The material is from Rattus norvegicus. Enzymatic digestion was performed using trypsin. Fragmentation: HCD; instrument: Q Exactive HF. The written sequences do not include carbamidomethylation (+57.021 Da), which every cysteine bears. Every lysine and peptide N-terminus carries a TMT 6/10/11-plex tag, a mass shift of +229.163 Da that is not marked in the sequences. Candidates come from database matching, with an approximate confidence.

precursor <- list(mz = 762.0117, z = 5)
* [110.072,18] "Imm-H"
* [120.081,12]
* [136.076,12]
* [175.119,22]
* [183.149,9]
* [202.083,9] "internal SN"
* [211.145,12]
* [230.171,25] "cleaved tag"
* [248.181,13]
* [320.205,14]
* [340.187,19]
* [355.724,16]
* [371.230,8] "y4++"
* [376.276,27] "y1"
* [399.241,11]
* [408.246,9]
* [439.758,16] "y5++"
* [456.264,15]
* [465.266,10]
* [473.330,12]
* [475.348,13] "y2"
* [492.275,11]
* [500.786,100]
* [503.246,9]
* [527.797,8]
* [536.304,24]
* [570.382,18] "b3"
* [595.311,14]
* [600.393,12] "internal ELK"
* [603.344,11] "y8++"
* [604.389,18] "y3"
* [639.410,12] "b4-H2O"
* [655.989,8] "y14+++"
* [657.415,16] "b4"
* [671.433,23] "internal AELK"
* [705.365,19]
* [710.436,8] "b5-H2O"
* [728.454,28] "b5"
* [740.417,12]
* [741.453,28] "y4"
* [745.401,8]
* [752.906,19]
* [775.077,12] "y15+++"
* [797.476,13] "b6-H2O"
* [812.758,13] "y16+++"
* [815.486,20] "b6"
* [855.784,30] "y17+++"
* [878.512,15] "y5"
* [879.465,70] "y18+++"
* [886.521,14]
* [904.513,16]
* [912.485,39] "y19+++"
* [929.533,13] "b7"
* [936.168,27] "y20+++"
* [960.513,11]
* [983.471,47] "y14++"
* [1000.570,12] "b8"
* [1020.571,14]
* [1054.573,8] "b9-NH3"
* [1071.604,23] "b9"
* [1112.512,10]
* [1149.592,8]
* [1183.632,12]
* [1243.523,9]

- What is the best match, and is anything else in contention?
  1) LNLSASNAAVAELKPDCCIDDVIHHEVK (confidence 99%)